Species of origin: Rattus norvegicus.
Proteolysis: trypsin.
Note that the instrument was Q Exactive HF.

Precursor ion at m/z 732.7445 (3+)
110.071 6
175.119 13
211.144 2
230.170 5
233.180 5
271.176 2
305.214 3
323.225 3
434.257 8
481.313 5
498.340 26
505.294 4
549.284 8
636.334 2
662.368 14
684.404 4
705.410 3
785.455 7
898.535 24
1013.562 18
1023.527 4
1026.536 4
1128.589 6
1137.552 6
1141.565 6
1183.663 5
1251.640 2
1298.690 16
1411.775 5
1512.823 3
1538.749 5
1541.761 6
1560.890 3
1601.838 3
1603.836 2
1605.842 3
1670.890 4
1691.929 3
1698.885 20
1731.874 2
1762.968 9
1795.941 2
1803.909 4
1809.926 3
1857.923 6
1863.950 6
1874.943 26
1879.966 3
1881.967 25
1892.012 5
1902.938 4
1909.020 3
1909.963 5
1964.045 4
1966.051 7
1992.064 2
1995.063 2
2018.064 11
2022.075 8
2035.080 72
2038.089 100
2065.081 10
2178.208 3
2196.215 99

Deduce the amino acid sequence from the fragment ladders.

The 3+ precursor at m/z 732.7445 corresponds to a neutral mass of 2195.212 Da.

From a start of water plus a proton (19.018), the y ions read from the C-terminal end:
y1 175.119: +156.101 = R
y? 498.340: +323.221 = a gap, left open
y? 684.404: +186.064 = perhaps W, or A + D, or E + G (order unknown)
y? 785.455: +101.051 = T
y? 898.535: +113.080 = L/I
y? 1013.562: +115.027 = D
y? 1128.589: +115.027 = D
y? 1560.890: +432.301 = K(+304.21)
y? 1691.929: +131.039 = M
y? 1762.968: +71.039 = A
The gap from the last y ion to the whole peptide (MH+) is 433.25, which corresponds to E with the terminal +304.21

The b ions, taken from the N-terminus, build up from a proton (1.007):
b1 434.257: +433.250 = E with the terminal +304.21
b2 505.294: +71.037 = A
b3 636.334: +131.040 = M
b5 1183.663: +547.329 = perhaps D + K(+304.21) (order unknown)
b6 1298.690: +115.027 = D
b7 1411.775: +113.085 = L/I
b8 1512.823: +101.048 = T
b? 1698.885: +186.062 = perhaps W, or A + D, or E + G (order unknown)
b? 1795.941: +97.056 = P
b? 1909.020: +113.079 = L/I
From the last b ion to the whole peptide (MH+ - H2O): 269.19 = perhaps L/I + R (order unknown)

The complement of y 175.119 lies 113.09 from b 1909.020: L/I

So far the sequence reads [TMTpro]-EAMK[TMTpro]DDLT[186.062 Da]PLLR, with masses in place of the unread parts. Mass does not tell L from I, so L stands for either.

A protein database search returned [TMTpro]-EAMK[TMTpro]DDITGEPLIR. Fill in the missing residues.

The gap of 186.062 is GE, calculated 186.064.
The whole peptide comes to 2195.212 Da, against 2195.212 measured.

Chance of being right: 99%
Matched peaks: 175.119: y1, 271.176: y2-17, 305.214: tag ion, 434.257: b1, 481.313: y4-17, 498.340: y4, 505.294: b2, 636.334: b3, 684.404: y6, 785.455: y7, 898.535: y8, 1013.562: y9, 1128.589: y10, 1183.663: b5, 1298.690: b6, 1411.775: b7, 1512.823: b8, 1560.890: y11, 1670.890: a10, 1691.929: y12, 1698.885: b10, 1762.968: y13, 1795.941: b11, 1892.012: b12-17, 1909.020: b12, 2196.215: parent